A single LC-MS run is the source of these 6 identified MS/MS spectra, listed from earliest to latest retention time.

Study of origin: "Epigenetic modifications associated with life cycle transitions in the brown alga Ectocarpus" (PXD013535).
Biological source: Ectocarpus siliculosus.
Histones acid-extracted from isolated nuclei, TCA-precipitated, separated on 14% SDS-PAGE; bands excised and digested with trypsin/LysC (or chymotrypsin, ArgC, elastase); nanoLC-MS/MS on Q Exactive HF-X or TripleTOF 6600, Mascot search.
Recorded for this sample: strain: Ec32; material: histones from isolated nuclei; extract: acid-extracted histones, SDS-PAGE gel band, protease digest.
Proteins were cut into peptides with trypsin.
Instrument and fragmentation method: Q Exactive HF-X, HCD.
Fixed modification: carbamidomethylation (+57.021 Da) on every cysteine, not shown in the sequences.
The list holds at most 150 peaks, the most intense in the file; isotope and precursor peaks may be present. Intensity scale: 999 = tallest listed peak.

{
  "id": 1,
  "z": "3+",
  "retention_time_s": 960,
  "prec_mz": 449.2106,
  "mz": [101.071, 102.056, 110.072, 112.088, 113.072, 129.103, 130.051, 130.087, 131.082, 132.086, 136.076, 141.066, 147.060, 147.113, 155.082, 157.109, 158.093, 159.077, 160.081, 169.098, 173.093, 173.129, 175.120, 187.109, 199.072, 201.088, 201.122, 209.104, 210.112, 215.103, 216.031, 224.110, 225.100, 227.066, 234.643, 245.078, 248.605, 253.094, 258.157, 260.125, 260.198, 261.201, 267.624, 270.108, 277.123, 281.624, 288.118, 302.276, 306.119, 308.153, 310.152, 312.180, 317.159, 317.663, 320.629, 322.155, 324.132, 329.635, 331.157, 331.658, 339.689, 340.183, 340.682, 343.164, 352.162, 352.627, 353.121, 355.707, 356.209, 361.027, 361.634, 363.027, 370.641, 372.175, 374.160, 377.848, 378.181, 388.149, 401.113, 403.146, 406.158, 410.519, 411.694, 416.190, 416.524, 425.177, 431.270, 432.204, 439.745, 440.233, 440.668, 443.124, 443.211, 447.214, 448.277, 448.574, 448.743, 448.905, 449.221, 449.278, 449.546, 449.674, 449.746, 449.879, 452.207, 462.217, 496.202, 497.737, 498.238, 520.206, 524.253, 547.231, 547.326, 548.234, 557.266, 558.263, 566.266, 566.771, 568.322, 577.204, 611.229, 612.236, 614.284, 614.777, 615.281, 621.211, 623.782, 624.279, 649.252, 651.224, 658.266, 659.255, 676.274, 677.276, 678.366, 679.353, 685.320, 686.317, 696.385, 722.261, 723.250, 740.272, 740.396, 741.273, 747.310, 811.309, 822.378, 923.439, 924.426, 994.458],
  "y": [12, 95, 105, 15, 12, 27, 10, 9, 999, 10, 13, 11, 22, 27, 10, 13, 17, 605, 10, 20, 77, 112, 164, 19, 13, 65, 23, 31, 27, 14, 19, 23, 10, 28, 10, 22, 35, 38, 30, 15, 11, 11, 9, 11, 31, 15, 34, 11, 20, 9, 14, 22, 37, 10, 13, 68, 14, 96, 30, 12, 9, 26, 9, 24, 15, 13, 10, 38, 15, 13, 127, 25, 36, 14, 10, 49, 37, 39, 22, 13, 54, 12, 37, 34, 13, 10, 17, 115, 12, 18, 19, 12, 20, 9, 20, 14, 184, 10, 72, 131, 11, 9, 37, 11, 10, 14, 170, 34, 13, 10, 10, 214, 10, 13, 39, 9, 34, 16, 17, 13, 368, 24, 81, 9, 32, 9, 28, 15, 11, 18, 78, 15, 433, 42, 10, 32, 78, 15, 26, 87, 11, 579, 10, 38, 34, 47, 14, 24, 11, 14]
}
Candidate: VDHATHAGNMHR
Match probability: 0.90
Runners-up: n/a
Bonds covered: 11 of 11
Marked peaks: y1 at 175.120; imm H at 110.072; y5 at 614.284; y6 at 685.320; b6-H2O^2+ at 322.155; y10^3+ at 377.848; y4 at 557.266; y7^2+ at 411.694; y10^3+ M+1 at 378.181; y9^2+ at 497.737; y11^3+ at 416.190; y10^2+ at 566.266; b6^2+ at 331.157; y11^2+ at 623.782; y6^2+ at 343.164; y2 at 312.180; a2 at 187.109; y1-NH3 at 158.093; y10^2+ M+1 at 566.771; b3 at 352.162; imm R-NH3 at 112.088; y11^2+ M+1 at 624.279; y8^2+ at 462.217; b2 at 215.103; y9 at 994.458; y7 at 822.378; y1-H2O at 157.109; y11^3+ M+1 at 416.524; y9^2+ M+1 at 498.238; b6^2+ M+1 at 331.658; b9^2+ at 452.207; y11-H2O^2+ at 614.777

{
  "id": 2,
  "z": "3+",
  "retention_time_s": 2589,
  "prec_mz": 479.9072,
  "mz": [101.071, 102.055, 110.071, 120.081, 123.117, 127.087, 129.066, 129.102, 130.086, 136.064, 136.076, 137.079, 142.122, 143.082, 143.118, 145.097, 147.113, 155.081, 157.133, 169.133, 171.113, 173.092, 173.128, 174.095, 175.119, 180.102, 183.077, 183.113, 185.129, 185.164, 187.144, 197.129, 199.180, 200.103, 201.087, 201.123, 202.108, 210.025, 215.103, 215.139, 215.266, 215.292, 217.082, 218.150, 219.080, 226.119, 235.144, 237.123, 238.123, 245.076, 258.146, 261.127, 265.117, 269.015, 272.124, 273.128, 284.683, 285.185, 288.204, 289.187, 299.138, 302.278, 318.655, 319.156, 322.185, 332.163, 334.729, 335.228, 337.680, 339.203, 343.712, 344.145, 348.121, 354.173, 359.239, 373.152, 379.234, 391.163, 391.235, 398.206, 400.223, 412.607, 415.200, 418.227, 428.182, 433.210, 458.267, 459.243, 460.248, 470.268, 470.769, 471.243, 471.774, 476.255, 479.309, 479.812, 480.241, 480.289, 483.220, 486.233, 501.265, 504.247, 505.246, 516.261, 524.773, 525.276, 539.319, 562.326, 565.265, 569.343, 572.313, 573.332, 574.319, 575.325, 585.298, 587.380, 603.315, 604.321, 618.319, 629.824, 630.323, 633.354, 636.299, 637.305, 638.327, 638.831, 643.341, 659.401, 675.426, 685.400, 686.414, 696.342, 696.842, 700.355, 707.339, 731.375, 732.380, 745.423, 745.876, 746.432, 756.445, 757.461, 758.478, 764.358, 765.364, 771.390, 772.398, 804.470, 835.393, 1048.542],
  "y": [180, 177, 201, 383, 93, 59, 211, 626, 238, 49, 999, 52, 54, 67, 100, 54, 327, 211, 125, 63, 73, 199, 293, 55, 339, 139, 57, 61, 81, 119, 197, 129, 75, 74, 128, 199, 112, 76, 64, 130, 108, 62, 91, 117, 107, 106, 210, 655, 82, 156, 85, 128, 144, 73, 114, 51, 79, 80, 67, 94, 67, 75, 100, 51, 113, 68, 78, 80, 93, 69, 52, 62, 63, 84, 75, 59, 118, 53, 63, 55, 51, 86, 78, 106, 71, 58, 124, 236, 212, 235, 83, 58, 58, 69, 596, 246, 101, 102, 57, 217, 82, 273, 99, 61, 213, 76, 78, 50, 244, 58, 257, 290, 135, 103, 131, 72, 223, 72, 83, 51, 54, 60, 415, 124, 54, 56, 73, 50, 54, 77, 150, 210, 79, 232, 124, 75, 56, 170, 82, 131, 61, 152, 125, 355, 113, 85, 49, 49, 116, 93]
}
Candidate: LM[+15.9949]ATAVAGAAM[+15.9949]EAAK
Match probability: 0.99
Runners-up: n/a
Bonds covered: 13 of 14
Marked peaks: y1-H2O at 129.102; y6 at 636.299; y8 at 764.358; y1 at 147.113; b5 at 504.247; y5 at 565.265; y1-NH3 at 130.086; b6 at 603.315; b5-H2O at 486.233; y2-NH3 at 201.123; imm E at 102.055; b2-CH4SO at 197.129; b2 at 261.127; y7 at 707.339; y6 M+1 at 637.305; y2 at 218.150; y9 at 835.393; EAA internal at 272.124; y8 M+1 at 765.364; y4 at 418.227; a6 at 575.325; y6^2+ at 318.655; b5 M+1 at 505.246; y3 at 289.187; y7^2+ at 354.173; y5-CH4SO at 501.265; b4-H2O at 415.200; b6-CH4SO at 539.319; b8 at 731.375; AGA internal at 200.103; y7-CH4SO at 643.341; b6 M+1 at 604.321; a5 at 476.255; b3 at 332.163; AM[+15.9949]E internal at 348.121; b4 at 433.210; b8 M+1 at 732.380; y3^2+ at 145.097; M[+15.9949]ATA internal at 391.163; EAA internal M+1 at 273.128; y6^2+ M+1 at 319.156; y4-H2O at 400.223
Further peaks fit a co-eluting peptide: TYYVDEVDEEKRPFK (4+, m/z 480.24): b2 at 265.117; y3 at 391.235; b3 at 428.182; y5 at 675.426; y6 at 804.470; y8 at 1048.542

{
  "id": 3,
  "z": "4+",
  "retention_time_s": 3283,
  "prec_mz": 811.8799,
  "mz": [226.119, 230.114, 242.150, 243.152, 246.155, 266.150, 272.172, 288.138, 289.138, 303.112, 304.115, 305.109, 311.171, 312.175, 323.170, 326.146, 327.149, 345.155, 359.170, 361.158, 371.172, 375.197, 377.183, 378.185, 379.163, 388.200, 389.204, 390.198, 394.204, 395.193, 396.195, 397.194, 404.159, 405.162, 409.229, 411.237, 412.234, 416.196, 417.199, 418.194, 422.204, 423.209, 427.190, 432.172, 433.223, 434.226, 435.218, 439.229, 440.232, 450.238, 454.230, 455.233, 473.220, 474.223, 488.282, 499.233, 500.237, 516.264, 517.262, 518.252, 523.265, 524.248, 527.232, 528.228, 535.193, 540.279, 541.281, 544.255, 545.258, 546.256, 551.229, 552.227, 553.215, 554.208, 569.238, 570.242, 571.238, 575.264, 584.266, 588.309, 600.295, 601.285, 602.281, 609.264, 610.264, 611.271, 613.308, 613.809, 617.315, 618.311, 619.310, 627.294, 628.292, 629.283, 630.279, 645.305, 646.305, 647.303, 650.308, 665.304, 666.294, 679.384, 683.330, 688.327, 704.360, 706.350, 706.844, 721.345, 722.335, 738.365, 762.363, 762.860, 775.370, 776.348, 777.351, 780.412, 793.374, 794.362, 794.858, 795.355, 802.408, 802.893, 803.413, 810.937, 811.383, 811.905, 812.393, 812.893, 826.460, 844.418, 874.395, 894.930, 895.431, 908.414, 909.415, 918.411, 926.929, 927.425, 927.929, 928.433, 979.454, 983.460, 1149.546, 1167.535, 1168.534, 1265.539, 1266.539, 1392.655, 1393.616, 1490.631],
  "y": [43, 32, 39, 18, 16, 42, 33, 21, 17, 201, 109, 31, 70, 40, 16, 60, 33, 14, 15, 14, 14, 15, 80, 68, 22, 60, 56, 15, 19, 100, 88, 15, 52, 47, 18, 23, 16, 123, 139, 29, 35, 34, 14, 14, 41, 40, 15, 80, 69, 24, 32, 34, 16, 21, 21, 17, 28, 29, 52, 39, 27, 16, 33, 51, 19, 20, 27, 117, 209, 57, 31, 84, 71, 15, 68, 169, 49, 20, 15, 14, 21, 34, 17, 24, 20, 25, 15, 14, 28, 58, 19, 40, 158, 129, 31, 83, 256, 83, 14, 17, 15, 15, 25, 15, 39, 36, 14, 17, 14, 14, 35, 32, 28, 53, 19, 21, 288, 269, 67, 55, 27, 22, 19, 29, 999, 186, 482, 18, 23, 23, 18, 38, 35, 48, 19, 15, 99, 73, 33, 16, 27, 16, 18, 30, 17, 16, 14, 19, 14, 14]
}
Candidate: QPVAAAEASGGGGGGPQPPAPPGAGGGDAGM[+15.9949]SELEAR
Match probability: 0.90
Runners-up: n/a
Bonds covered: 15 of 36
Marked peaks: y17^2+ at 794.362; y7-H2O^2+ at 417.199; y20^2+ at 926.929; y20^2+ M+1 at 927.425; y17^2+ M+1 at 794.858; y17^2+ M+2 at 795.355; y8 at 908.414; b2 at 226.119; y6 at 704.360; y20-CH4SO^2+ at 894.930; y17-CH4SO^2+ at 762.363; y20-CH4SO^2+ M+1 at 895.431; y20^2+ M+2 at 927.929; y17-CH4SO^2+ M+1 at 762.860; b15 at 1167.535; y5 at 617.315; y9 at 979.454; b5-NH3 at 450.238; y8-CH4SO at 844.418; y4 at 488.282; y5-NH3 at 600.295; b17 at 1392.655; y8 M+1 at 909.415; b15-H2O at 1149.546; b8-NH3 at 721.345; b15 M+1 at 1168.534; y2 at 246.155; y13 at 1265.539; y20^2+ M+3 at 928.433; y20-NH3^2+ at 918.411; y3 at 375.197; b8 at 738.365; b7-NH3 at 650.308; y16 at 1490.631; y13 M+1 at 1266.539; y15 at 1393.616

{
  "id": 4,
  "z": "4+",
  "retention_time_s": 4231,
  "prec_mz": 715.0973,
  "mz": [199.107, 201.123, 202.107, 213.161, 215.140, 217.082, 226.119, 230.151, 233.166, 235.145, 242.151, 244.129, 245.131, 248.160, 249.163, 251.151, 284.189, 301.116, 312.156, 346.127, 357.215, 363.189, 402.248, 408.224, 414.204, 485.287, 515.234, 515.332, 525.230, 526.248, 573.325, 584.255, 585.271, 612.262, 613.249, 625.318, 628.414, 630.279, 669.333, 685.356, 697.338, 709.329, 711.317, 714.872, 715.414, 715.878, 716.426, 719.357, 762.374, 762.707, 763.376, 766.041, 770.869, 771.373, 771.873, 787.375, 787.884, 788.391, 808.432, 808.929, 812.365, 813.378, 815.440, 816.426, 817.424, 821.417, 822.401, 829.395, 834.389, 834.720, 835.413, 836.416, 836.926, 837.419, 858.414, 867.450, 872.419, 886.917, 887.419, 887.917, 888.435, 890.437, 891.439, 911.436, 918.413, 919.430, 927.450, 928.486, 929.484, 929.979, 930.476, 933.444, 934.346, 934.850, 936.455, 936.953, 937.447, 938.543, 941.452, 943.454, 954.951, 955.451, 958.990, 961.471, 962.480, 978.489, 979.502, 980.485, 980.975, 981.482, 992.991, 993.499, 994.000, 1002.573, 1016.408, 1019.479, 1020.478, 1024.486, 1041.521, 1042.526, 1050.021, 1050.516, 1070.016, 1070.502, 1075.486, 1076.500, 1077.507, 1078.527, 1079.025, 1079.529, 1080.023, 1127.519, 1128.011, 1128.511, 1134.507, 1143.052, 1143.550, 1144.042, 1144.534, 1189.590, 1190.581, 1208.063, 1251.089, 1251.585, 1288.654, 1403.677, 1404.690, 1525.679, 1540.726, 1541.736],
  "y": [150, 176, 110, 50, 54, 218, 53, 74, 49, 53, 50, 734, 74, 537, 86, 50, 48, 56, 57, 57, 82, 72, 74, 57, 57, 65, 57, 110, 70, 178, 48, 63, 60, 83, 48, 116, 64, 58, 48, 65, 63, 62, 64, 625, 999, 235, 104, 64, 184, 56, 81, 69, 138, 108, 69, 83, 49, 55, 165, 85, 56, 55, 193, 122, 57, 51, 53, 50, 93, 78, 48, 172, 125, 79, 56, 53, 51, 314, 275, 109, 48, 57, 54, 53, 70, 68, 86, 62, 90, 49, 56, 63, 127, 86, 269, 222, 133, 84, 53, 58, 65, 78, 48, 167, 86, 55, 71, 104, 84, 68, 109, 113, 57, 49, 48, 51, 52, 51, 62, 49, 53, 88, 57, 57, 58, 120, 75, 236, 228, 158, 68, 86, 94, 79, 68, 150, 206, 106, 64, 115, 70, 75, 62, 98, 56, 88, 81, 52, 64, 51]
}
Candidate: SGVLSEEGNLVTMHDVLDAQHVYDTK
Match probability: 0.99
Runners-up: n/a
Bonds covered: 20 of 25
Marked peaks: b3 at 244.129; y2 at 248.160; y15^2+ at 886.917; y15^2+ M+1 at 887.419; y16^2+ at 936.455; y19^2+ at 1078.527; y19^2+ M+1 at 1079.025; y16^2+ M+1 at 936.953; SE internal at 217.082; y20^2+ M+1 at 1143.550; y6 at 762.374; y4 at 526.248; LS internal at 201.123; y8 at 961.471; y19^2+ M+2 at 1079.529; y20^2+ at 1143.052; y13^2+ at 770.869; y16^2+ M+2 at 937.447; y9 at 1076.500; y5 at 625.318; y10 at 1189.590; y17^2+ M+1 at 993.499; y17^2+ at 992.991; y15^2+ M+2 at 887.917; y13^2+ M+1 at 771.373; y20^2+ M+2 at 1144.042; y22^2+ M+1 at 1251.585; y22^3+ at 834.389; y12 at 1403.677; y18^2+ M+1 at 1050.516; y2 M+1 at 249.163; y8 M+1 at 962.480; y16-H2O^2+ at 927.450; b4 at 357.215; y12 M+1 at 1404.690; y6 M+1 at 763.376; y22^3+ M+1 at 834.720; y9 M+1 at 1077.507; y2-H2O at 230.151; b3 M+1 at 245.131; y3 at 363.189; y13^2+ M+2 at 771.873; y19^2+ M+3 at 1080.023; y13 at 1540.726; y19^3+ at 719.357; y20^2+ M+3 at 1144.534; y18-NH3^2+ at 1041.521; y22^2+ at 1251.089; y8-H2O at 943.454; y19-NH3^2+ at 1070.016; y17^2+ M+2 at 994.000; SEE internal at 346.127; y7 at 890.437; y11 at 1288.654; EGN internal at 301.116; y7 M+1 at 891.439; b3-H2O at 226.119; y18^2+ at 1050.021; y7-H2O at 872.419; y13 M+1 at 1541.736; VL internal at 213.161

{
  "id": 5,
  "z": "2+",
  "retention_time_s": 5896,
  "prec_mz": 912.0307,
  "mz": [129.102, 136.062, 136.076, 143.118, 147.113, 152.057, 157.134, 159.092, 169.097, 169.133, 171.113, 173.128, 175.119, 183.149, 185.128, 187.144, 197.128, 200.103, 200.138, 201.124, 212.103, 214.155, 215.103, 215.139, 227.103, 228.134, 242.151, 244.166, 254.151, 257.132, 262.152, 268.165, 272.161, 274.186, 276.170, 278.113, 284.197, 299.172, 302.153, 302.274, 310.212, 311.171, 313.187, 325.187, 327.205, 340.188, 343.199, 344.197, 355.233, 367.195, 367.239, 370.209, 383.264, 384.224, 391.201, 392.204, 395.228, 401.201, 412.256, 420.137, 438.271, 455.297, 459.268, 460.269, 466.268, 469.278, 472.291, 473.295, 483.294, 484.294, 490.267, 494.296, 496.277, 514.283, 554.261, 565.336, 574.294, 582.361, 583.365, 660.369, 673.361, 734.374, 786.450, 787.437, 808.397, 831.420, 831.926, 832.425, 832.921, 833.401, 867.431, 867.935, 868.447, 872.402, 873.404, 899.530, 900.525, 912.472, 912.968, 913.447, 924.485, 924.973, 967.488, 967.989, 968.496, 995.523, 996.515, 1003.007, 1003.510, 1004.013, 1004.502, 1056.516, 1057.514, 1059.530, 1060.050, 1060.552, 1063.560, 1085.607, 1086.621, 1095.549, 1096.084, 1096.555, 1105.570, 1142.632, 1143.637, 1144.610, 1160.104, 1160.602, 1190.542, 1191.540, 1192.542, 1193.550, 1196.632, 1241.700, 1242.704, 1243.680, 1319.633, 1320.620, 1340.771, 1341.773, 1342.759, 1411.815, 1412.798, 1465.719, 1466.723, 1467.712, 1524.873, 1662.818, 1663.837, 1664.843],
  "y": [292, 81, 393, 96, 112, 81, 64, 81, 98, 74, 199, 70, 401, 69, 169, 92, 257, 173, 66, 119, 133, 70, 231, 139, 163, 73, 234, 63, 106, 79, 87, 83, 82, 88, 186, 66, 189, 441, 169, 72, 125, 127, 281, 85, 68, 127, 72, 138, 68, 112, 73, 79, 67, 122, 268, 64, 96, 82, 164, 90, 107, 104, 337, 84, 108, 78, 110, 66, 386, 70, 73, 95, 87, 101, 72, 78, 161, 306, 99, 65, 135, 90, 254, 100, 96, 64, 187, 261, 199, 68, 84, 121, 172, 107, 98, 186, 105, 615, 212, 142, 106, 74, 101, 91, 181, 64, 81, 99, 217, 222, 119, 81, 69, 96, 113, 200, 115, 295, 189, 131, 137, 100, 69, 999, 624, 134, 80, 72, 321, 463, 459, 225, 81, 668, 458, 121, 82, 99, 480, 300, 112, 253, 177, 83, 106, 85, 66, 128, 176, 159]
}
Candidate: VAQLAVVGWILVDQGVR
Match probability: 0.99
Runners-up: n/a
Bonds covered: 14 of 16
Marked peaks: y10 at 1142.632; y11 at 1241.700; y10 M+1 at 1143.637; y12 at 1340.771; y11 M+1 at 1242.704; b3 at 299.172; y1 at 175.119; b5 at 483.294; y4 at 459.268; b6 at 582.361; y12 M+1 at 1341.773; y9 at 1085.607; AQL internal at 313.187; y7 at 786.450; y13 at 1411.815; b2 at 171.113; LAV internal at 284.197; y8 at 899.530; b4 at 412.256; y5 at 574.294; y6 at 673.361; AQLA internal at 384.224; b5-NH3 at 466.268; a5 at 455.297; b6 M+1 at 583.365; b4-NH3 at 395.228; a2 at 143.118; y2 at 274.186; y4 M+1 at 460.269; imm W at 159.092; b6-NH3 at 565.336; b5 M+1 at 484.294; AVVG internal at 327.205; LAVV internal at 383.264

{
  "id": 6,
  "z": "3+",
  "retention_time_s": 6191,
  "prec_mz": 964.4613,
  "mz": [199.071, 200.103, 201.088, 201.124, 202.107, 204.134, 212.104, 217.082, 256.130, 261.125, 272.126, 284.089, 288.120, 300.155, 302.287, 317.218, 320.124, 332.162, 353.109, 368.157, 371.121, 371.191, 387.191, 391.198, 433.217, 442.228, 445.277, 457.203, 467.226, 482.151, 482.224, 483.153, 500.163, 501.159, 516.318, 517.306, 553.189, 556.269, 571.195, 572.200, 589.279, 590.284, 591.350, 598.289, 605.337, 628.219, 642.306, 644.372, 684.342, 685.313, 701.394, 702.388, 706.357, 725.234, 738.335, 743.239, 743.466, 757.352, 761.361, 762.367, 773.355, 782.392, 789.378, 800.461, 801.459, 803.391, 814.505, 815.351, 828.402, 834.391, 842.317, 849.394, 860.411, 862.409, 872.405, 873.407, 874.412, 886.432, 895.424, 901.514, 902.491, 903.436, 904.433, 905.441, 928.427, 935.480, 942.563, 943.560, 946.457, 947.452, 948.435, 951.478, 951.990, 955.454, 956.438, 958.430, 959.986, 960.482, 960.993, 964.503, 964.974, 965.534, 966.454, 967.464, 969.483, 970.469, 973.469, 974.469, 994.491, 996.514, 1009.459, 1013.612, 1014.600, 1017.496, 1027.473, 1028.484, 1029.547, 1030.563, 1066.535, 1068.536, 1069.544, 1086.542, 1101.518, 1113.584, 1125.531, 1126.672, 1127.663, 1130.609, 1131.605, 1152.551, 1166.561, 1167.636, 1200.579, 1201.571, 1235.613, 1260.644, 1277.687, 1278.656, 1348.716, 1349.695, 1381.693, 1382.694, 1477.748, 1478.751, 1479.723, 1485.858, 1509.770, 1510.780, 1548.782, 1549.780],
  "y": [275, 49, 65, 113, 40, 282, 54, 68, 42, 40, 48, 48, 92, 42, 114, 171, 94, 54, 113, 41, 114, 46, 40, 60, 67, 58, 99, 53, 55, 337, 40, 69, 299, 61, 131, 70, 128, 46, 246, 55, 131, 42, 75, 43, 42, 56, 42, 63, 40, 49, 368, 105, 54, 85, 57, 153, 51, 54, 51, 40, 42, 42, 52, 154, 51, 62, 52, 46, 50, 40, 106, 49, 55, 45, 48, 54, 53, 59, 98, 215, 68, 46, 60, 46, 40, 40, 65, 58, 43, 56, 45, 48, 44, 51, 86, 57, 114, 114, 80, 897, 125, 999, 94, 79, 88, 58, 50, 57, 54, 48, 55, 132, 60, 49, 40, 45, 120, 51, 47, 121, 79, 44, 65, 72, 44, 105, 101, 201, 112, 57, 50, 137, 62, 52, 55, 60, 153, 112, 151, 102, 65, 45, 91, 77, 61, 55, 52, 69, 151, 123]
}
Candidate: QGDSEAGDVNPSSVAEAFTQTVGQAGAIGK
Match probability: 0.90
Runners-up: n/a
Bonds covered: 16 of 29
Marked peaks: y8 at 701.394; b5-NH3 at 500.163; y2 at 204.134; b6-NH3 at 571.195; y10 at 901.514; y12 at 1130.609; y3 at 317.218; y9 at 800.461; b8-NH3 at 743.239; y13 at 1277.687; y16 at 1548.782; y14 at 1348.716; y6 at 516.318; y16 M+1 at 1549.780; y11 at 1029.547; b4-NH3 at 371.121; y20^2+ at 959.986; y20^2+ M+1 at 960.482; y12 M+1 at 1131.605; b9-NH3 at 842.317; y5 at 445.277; SEA internal at 288.120; y15 at 1477.748; y15 M+1 at 1478.751; y12-NH3 at 1113.584; y7 at 644.372; y13-NH3 at 1260.644; PSSVA internal at 442.228; b7-NH3 at 628.219; b6-NH3 M+1 at 572.200; y9 M+1 at 801.459; AGA internal at 200.103; GDV internal at 272.126; b3-NH3 at 284.089; y20-NH3^2+ at 951.478; y22^2+ at 1066.535; PSSV internal at 371.191; VAE internal at 300.155